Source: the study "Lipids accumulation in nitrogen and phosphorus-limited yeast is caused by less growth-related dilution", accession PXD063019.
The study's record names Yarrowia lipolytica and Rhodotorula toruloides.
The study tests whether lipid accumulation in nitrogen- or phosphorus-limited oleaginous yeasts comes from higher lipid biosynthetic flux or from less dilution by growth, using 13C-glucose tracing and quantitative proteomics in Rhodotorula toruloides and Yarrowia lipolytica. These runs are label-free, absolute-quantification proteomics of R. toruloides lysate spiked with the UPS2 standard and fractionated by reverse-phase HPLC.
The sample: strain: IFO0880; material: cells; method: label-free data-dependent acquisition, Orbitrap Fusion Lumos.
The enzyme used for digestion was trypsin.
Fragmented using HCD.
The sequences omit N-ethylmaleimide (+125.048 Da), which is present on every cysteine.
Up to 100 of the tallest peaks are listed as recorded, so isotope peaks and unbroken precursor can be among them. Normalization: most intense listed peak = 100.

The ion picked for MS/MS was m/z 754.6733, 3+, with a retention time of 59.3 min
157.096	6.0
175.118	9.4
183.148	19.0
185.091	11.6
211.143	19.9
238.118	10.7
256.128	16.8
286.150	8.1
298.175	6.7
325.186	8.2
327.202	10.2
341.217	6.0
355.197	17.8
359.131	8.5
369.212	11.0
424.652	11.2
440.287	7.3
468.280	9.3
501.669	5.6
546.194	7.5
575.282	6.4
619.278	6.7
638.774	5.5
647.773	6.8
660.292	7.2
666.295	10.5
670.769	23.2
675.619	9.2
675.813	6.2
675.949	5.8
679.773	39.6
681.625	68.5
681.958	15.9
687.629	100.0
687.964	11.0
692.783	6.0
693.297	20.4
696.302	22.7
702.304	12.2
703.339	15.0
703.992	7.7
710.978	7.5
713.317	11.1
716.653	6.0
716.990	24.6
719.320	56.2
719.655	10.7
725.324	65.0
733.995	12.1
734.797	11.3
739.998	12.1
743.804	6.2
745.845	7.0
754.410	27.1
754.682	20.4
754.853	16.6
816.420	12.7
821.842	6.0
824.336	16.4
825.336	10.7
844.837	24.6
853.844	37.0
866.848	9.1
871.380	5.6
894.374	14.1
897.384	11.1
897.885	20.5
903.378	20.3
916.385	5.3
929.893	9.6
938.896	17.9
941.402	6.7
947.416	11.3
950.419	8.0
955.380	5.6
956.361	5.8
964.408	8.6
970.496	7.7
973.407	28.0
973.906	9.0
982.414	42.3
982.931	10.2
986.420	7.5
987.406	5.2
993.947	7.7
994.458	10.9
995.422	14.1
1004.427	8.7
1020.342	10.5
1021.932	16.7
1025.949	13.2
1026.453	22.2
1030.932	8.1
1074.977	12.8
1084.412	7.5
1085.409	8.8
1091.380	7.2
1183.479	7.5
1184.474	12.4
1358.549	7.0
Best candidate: IPSAVGYQPTLATDMGGM(+15.99)QER + an aluminium ion in place of three protons (+23.958 Da) (site open) [40%]
Observed mass: 2260.998 Da
Ions assigned: 175.12 [y1] | 693.30 [y6] | 824.34 [y7] | 897.89 [y16^2+] | 947.42 [y17^2+] | 982.93 [y18^2+] | 1026.45 [y19^2+] | 1074.98 [y20^2+] | 211.14 [b2] | 298.18 [b3] | 369.21 [b4] | 468.28 [b5] | 816.42 [b8] | 286.15 [y2-H2O] | 938.90 [y17-NH3^2+] | 183.15 [a2] | 341.22 [a4] | 440.29 [a5] | 825.34 [y7 isotope]